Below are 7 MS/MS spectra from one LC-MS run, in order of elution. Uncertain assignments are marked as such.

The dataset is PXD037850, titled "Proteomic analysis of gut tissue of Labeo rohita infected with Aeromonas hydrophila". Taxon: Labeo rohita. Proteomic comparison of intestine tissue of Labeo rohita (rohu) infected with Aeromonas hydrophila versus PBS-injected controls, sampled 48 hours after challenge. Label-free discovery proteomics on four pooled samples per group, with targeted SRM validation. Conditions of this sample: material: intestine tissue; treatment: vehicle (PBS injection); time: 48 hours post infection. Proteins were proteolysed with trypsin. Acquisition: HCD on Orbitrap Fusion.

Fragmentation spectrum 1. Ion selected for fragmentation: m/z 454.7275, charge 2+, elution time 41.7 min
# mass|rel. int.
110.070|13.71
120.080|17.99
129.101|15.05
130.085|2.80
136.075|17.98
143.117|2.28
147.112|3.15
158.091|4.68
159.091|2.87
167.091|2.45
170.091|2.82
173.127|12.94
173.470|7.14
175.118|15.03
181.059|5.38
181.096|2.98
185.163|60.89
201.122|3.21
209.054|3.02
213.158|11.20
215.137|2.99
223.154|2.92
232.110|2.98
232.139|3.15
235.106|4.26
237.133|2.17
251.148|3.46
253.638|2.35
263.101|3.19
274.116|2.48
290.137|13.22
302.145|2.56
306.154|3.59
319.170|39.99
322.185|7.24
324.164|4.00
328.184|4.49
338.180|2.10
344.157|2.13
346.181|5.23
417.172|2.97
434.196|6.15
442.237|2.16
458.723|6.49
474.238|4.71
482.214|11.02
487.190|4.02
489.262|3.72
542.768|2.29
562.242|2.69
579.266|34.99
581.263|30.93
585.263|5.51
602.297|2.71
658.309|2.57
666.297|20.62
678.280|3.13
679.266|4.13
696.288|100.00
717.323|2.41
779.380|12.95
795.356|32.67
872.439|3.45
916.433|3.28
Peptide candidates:
* VLDNYER, probability 35%
* another sequence or form, probability 65%
Assigned peaks: 696.288 -> y5, 185.163 -> a2, 581.263 -> y4, 136.075 -> imm Y, 175.118 -> y1, 213.158 -> b2, 158.091 -> y1-NH3, 328.184 -> b3, 679.266 -> y5-NH3, 678.280 -> y5-H2O
Looks chimeric with: NM[+15.9949]SVHLSPC[+57.0215]FR (3+, m/z 455.21): 322.185 -> y2, 482.214 -> y3, 579.266 -> y4, 666.297 -> y5, 779.380 -> y6, 916.433 -> y7

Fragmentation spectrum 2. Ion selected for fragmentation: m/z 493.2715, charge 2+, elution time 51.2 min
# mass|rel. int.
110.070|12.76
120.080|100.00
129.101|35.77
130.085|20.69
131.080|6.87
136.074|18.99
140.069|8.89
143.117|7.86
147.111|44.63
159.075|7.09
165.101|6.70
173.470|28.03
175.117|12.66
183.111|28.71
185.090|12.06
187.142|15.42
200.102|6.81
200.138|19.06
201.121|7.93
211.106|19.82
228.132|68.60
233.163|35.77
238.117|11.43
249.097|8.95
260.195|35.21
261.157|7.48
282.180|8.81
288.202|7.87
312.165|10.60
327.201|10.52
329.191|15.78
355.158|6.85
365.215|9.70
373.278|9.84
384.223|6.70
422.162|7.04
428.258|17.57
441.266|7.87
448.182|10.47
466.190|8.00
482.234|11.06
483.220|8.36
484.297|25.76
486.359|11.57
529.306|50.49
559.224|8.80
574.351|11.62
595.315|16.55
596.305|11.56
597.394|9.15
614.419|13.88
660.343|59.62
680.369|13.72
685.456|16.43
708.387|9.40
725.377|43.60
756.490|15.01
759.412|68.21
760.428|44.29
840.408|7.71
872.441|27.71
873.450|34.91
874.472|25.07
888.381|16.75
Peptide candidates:
* IFSNYTIK, probability 55%
* another sequence or form, probability 45%
Assigned peaks: 120.080 -> imm F, 147.111 -> y1, 725.377 -> y6, 129.101 -> y1-H2O, 233.163 -> a2, 260.195 -> y2, 872.441 -> y7, 130.085 -> y1-NH3, 136.074 -> imm Y, 466.190 -> int(SNYT), 261.157 -> b2
Looks chimeric with: LNVMTVGPR (2+, m/z 493.78): 175.117 -> y1, 228.132 -> b2, 327.201 -> b3, 329.191 -> y3, 428.258 -> y4, 529.306 -> y5, 660.343 -> y6, 759.412 -> y7, 873.450 -> y8

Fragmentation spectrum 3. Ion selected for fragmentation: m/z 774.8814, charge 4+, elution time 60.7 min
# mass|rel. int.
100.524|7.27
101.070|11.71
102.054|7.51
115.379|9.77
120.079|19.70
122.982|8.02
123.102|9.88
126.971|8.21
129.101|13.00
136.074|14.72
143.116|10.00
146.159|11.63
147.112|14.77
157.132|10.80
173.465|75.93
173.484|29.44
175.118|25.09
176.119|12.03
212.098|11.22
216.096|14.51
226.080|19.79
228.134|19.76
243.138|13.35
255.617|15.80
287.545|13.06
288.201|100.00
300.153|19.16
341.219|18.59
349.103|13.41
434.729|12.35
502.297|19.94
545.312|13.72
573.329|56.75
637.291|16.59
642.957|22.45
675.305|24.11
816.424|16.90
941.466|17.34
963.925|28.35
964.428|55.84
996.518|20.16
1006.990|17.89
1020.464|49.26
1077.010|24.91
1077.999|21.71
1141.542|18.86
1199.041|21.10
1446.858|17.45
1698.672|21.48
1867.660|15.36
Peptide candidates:
* KHNLC[+57.0215]GETEEEQTRVDILENQAVDLR, probability 90%
Precursor mass error: +0.7 ppm
Stretches of unproven order: K1-D16, N20-Q21, V23-D24
Assigned peaks: 288.201 -> y2, 573.329 -> y5, 964.428 -> b16^2 13C, 1020.464 -> b17^2, 963.925 -> b16^2, 175.118 -> y1, 1077.010 -> b18^2, 642.957 -> b16^3, 502.297 -> y4, 1141.542 -> b19^2, 941.466 -> y16-NH3^2, 243.138 -> y4-NH3^2, 101.070 -> imm Q, 102.054 -> imm E

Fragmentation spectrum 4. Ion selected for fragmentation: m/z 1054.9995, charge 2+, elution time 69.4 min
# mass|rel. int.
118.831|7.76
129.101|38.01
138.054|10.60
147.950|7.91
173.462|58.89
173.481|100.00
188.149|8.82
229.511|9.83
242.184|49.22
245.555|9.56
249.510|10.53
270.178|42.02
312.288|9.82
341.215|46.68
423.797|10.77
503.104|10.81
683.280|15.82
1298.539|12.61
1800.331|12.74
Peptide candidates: unidentified

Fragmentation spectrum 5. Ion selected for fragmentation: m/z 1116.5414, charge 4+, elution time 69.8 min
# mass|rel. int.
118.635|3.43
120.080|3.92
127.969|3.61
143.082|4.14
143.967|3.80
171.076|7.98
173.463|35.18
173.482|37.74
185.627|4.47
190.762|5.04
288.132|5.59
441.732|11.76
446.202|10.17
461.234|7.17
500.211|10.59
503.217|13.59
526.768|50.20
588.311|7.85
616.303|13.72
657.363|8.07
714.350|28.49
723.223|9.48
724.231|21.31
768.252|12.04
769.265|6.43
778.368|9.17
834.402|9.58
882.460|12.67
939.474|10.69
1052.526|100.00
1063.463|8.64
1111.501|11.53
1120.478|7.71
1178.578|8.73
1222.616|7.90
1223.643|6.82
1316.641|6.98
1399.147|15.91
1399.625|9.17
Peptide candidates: no confident match

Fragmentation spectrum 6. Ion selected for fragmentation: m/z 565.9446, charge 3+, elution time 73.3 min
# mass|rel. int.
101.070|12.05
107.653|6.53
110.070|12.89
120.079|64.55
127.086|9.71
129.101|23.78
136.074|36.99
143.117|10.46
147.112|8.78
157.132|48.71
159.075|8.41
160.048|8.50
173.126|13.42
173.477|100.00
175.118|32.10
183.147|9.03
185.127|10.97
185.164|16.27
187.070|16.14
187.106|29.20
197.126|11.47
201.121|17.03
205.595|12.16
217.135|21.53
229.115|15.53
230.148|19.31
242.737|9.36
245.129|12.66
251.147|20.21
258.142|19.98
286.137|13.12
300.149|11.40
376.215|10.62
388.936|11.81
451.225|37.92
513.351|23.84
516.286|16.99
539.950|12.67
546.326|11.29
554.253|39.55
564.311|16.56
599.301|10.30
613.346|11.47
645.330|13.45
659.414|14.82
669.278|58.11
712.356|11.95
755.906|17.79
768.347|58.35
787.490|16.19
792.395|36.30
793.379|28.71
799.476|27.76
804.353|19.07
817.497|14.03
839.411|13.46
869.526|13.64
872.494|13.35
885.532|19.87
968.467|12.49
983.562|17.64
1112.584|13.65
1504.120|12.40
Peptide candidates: no reliable match

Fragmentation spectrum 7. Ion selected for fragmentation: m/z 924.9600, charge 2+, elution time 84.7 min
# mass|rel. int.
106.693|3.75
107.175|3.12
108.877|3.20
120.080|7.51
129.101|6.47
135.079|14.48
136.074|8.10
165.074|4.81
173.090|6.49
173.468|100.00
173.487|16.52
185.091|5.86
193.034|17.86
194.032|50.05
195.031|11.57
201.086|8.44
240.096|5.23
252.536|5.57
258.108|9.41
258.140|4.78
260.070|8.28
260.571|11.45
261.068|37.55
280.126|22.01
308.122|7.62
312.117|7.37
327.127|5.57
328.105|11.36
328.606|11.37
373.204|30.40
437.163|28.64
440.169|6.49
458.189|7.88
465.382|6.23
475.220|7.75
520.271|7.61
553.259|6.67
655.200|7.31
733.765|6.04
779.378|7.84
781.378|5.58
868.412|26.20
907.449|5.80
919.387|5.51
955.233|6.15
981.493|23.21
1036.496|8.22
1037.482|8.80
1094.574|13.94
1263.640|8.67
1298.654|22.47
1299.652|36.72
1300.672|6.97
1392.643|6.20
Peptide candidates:
* NPHMFQLLTTGFESAR, probability 60%
* another sequence or form, probability 40%
Assigned peaks: 868.412 -> b7, 981.493 -> b8, 1094.574 -> y10, 120.080 -> imm F